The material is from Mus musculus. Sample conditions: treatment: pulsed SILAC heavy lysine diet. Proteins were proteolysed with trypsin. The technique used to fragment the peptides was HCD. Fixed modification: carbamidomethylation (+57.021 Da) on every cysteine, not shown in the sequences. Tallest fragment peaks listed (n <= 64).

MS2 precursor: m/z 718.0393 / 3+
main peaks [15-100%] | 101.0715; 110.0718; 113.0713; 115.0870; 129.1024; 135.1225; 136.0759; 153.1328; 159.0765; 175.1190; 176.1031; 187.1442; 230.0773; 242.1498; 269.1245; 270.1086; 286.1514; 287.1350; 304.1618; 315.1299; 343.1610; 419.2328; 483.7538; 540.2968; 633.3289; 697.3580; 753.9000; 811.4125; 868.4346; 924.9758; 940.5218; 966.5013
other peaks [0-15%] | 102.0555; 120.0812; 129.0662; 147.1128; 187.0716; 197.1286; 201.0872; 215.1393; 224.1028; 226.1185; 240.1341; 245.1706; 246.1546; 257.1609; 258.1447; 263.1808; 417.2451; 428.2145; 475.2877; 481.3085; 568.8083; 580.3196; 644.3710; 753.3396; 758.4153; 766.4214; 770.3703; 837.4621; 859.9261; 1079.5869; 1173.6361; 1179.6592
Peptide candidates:
  KKHADSVAELGEQIDNLQR(cit) [90%]
Mods: citrullination on R19 | Elemental formula: C90H150N28O33 | Precursor error: +1.9 ppm | Matched intensity: 64% | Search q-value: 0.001 | Neutral mass: 2151.096 Da | Stretches of unproven order: H3-D5, S6-V7
Assignments: 101.0715: imm. Q, 102.0555: imm. E, 110.0718: imm. H, 129.1024: b2^2+, 159.0765: y1-NH3, 176.1031: y1, 187.0716: internal AD, 201.0872: internal AE, 230.0773: internal DN, 240.1341: internal SVA-H2O, 242.1498: internal QI, 258.1447: internal SVA, 286.1514: y2-H2O, 287.1350: y2-NH3, 304.1618: y2, 315.1299: internal GEQ, 343.1610: internal IDN, 417.2451: y3, 419.2328: b8^2+, 428.2145: internal LGEQ, 483.7538: b9^2+, 540.2968: b10^2+, 568.8083: b11^2+, 580.3196: b5, 633.3289: b12^2+, 697.3580: b13^2+, 753.9000: b14^2+, 766.4214: b7, 811.4125: b15^2+, 837.4621: b8, 859.9261: b16-NH3^2+, 868.4346: b16^2+, 924.9758: b17^2+, 966.5013: b9, 1079.5869: b10